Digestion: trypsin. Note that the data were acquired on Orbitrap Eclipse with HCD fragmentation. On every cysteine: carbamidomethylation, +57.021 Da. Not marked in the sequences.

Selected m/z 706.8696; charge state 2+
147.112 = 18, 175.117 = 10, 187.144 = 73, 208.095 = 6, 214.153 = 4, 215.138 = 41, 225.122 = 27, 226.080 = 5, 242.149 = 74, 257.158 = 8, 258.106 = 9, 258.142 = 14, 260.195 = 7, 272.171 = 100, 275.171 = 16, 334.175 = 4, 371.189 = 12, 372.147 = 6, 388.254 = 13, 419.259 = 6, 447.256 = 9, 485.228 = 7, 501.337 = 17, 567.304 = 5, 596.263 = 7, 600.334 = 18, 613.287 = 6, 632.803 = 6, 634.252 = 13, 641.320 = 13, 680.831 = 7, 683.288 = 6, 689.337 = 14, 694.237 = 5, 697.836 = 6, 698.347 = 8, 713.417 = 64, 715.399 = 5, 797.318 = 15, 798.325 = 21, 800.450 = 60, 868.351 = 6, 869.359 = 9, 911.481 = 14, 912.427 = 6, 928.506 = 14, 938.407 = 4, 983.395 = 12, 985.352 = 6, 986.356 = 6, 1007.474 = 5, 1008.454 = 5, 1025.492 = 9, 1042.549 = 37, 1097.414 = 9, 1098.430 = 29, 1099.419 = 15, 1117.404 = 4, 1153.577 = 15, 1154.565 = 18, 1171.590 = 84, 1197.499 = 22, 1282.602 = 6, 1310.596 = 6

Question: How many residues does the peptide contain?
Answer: Length: 12 residues.

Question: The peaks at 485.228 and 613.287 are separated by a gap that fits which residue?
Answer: The spacing of 128.059 matches glutamine (Q), whose residue mass is 128.059.

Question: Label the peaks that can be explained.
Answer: 147.112 [y1] | 214.153 [a2] | 225.122 [b2-NH3] | 242.149 [b2] | 257.158 [y2-H2O] | 258.106 [internal QE] | 258.142 [y2-NH3] | 275.171 [y2] | 371.189 [b3] | 372.147 [internal QEN] | 388.254 [y3] | 485.228 [b4] | 501.337 [y4] | 596.263 [b5-NH3] | 613.287 [b5] | 641.320 [y11-H2O^2+] | 713.417 [y6] | 800.450 [y7] | 911.481 [y8-NH3] | 928.506 [y8] | 1007.474 [b9-H2O] | 1008.454 [b9-NH3] | 1025.492 [b9] | 1042.549 [y9] | 1153.577 [y10-H2O] | 1154.565 [y10-NH3] | 1171.590 [y10]

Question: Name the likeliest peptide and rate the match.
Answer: LQENQSPDLLQK (prob. 99%)

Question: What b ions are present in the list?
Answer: b2, b3, b4, b5 and b9.

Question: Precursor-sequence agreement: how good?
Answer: The calculated value is m/z 706.8726, and the resulting error is -4.3 ppm.

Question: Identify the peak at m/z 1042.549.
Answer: m/z 1042.549 is assigned as y9, that is, the last 9 residues (NQSPDLLQK), charge 1+.